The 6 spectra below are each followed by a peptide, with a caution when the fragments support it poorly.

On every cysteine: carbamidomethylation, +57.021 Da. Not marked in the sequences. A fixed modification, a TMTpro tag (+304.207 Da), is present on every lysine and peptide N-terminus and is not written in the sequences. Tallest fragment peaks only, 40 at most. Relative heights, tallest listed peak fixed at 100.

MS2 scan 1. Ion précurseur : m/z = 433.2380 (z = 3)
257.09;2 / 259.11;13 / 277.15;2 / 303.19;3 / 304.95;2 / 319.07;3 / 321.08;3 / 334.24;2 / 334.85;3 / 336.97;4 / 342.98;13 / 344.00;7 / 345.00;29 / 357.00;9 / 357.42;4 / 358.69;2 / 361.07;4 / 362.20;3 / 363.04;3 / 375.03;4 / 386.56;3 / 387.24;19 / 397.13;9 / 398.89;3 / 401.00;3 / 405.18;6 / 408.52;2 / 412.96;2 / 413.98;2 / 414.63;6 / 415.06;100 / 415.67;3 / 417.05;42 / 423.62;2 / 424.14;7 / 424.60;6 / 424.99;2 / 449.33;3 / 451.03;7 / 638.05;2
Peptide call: unidentified

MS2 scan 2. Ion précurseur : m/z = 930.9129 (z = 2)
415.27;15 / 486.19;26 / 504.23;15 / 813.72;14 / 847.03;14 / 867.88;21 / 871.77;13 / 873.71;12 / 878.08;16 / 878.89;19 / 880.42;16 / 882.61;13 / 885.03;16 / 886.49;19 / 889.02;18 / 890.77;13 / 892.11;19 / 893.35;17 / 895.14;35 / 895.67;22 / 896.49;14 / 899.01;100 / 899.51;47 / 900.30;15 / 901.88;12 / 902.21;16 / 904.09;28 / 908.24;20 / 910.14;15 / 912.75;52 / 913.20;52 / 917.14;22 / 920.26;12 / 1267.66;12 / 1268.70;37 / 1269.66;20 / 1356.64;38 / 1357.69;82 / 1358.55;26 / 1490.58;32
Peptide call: no confident match

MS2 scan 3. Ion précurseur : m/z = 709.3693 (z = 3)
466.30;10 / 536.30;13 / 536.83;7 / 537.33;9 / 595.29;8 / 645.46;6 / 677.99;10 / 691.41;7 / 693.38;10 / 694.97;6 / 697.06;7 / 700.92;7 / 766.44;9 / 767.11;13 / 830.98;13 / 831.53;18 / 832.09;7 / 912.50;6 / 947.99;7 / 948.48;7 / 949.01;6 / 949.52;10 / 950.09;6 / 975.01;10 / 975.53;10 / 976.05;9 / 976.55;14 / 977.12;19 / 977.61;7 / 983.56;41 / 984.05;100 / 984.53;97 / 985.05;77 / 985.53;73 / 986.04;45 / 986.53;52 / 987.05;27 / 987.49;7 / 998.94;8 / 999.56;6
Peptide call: SATEYKNEEYQR
Confidence in the match: favoured, 75%
Not ruled out: anything else (outside chance, 25%)
Fragment assignments:
466.30 y3
536.30 a3
595.29 y4
693.38 b4
766.44 b8++
830.98 b9++
912.50 b10++
976.55 b11++

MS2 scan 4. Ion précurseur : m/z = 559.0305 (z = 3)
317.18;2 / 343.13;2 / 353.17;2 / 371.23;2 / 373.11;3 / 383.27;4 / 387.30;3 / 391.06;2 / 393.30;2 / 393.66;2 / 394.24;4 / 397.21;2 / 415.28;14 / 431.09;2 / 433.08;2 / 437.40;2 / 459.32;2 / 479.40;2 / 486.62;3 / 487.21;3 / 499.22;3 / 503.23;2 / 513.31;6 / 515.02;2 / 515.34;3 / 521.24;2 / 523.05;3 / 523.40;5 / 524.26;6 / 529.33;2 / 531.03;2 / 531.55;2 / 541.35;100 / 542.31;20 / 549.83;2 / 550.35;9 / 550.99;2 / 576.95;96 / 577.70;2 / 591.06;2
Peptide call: unassigned

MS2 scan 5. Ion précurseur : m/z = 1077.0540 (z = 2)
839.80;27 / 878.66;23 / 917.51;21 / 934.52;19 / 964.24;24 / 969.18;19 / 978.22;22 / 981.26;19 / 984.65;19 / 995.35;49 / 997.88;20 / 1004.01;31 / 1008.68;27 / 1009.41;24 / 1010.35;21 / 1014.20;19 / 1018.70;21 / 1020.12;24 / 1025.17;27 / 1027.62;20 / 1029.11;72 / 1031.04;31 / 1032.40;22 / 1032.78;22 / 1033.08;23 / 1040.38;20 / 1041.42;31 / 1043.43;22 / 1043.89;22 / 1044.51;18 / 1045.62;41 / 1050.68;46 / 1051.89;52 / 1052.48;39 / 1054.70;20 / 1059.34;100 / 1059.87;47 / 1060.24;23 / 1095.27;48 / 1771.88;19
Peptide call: unidentified

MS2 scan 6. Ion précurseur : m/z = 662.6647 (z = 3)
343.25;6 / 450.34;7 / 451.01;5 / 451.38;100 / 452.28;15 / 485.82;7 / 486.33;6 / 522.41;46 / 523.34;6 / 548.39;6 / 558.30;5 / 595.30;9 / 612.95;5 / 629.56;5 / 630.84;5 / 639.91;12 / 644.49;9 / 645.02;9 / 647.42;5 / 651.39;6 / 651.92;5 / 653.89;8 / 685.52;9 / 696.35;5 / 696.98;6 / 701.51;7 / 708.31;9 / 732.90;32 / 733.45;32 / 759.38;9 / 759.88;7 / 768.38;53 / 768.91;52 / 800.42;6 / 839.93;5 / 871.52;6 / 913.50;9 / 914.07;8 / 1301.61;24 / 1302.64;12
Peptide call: no reliable match

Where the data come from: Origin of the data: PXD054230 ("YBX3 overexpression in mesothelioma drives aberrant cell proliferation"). This sample is of Homo sapiens origin. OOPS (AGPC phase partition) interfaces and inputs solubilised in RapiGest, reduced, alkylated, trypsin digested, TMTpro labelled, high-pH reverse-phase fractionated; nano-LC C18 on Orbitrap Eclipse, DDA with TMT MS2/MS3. enzyme=trypsin. Fragmentation type: CID. Expect fragment mass errors of up to 0.5 m/z.